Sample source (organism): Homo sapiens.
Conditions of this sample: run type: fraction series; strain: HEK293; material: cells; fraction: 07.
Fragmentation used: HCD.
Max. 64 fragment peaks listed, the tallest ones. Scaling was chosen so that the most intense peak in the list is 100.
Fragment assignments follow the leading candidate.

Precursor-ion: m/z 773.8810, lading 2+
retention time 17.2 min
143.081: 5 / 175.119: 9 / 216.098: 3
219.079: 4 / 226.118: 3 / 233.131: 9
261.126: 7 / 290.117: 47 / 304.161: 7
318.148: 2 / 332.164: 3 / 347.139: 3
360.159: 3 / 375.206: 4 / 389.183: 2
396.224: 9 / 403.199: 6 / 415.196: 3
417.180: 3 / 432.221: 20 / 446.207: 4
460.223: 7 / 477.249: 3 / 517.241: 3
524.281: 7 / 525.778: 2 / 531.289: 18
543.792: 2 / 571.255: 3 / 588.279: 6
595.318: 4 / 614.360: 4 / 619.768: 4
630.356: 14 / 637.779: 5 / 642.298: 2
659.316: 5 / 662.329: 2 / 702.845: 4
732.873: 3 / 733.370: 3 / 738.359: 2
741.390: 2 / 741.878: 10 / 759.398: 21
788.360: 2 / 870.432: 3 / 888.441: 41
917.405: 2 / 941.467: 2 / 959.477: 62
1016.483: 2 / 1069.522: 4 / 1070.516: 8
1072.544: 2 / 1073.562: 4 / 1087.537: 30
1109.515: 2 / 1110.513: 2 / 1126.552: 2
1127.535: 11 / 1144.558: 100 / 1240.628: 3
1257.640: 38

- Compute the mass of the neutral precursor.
  1545.747 Da, the result of (m/z minus 1.00728) times 2.

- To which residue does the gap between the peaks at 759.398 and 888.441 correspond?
  The residue matching the gap of 129.043 is glutamate (E), residue mass 129.043.

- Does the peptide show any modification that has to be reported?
  Yes. The peptide carries the following: oxidation on M3.

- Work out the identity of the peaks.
  b2: 143.081
y1: 175.119
AM(ox) internal: 219.079
b3-CH4SO: 226.118
M(ox)L-CO internal: 233.131
M(ox)L internal: 261.126
b3: 290.117
y2: 304.161
M(ox)LG internal: 318.148
AM(ox)L internal: 332.164
a4: 375.206
AM(ox)LG internal: 389.183
b5-CH4SO: 396.224
b4: 403.199
y3-NH3: 415.196
y3: 432.221
M(ox)LGQ internal: 446.207
b5: 460.223
b6-CH4SO: 524.281
y4: 531.289
b6-NH3: 571.255
b6: 588.279
b7-CH4SO: 595.318
y5: 630.356
b7: 659.316
y12++: 702.845
y13++: 738.359
y6-H2O: 741.390
precursor-CH4SO++: 741.878
y6: 759.398
b8: 788.360
y7-H2O: 870.432
y7: 888.441
b9: 917.405
y8-H2O: 941.467
y8: 959.477
y9-H2O: 1069.522
y9-NH3: 1070.516
y9: 1087.537
y10-H2O: 1126.552
y10-NH3: 1127.535
y10: 1144.558
y11: 1257.640

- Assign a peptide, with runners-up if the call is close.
  AAM(ox)LGQAEEVVQER, probability 99%

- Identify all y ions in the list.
  y1, y2, y3, y4, y5, y6, y7, y8, y9, y10, y11, y12 and y13.

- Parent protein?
  T-complex protein 1 subunit alpha (TCP1, P17987), residues 342 to 355.